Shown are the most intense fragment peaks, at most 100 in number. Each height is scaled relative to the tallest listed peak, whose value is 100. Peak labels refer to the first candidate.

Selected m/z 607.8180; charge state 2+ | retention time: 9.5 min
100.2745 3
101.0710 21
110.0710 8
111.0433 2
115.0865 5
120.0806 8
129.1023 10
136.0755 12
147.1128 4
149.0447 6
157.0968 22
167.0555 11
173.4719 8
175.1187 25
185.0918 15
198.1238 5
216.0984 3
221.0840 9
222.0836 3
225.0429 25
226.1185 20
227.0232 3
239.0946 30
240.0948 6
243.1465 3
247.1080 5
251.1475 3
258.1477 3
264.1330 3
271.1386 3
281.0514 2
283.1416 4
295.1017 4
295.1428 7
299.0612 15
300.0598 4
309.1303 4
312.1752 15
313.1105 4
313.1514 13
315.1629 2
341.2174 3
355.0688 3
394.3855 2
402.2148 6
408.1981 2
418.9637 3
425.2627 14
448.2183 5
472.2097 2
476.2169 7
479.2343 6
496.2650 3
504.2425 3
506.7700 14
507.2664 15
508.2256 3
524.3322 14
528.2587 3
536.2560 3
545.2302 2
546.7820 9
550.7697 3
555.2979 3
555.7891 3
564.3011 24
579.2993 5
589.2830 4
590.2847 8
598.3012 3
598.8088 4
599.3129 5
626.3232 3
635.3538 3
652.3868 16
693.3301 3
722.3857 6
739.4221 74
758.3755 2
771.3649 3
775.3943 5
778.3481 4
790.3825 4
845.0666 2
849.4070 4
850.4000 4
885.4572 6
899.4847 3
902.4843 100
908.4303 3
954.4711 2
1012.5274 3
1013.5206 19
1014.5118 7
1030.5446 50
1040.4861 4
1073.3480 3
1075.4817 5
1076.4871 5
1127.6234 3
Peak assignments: 101.0710 is imm. Q; 110.0710 is imm. H; 136.0755 is imm. Y; 157.0968 is a2; 175.1187 is y1; 185.0918 is b2; 198.1238 is PQ-CO internal; 216.0984 is SQ internal; 226.1185 is PQ internal; 295.1428 is b3-H2O; 312.1752 is y2; 313.1514 is b3; 341.2174 is QVI internal; 425.2627 is y3; 448.2183 is a4; 476.2169 is b4; 506.7700 is y8-H2O++; 507.2664 is y8-NH3++; 524.3322 is y4; 545.2302 is b5-H2O; 555.2979 is y9-H2O++; 555.7891 is y9-NH3++; 564.3011 is y9++; 598.8088 is parent-H2O++; 599.3129 is parent-NH3++; 652.3868 is y5; 722.3857 is y6-NH3; 739.4221 is y6; 790.3825 is b7; 885.4572 is b8-H2O; 902.4843 is y7; 1012.5274 is y8-H2O; 1013.5206 is y8-NH3; 1030.5446 is y8
Assignment: SPQYSQVIHR
Reliability: 0.99
Formula: C53H83N17O16
Monoisotopic mass: 1213.6204 Da
Explained intensity: 63%
Cleavages seen: 9 of 9
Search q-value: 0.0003
Observed mass: 1213.621 Da

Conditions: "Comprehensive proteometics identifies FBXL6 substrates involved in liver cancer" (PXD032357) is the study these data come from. The sample was obtained from Mus musculus. Recorded for this sample: material: liver tissue; health: normal tissue. Cleaved with trypsin. Fragment spectra were generated by HCD and measured on Orbitrap Fusion.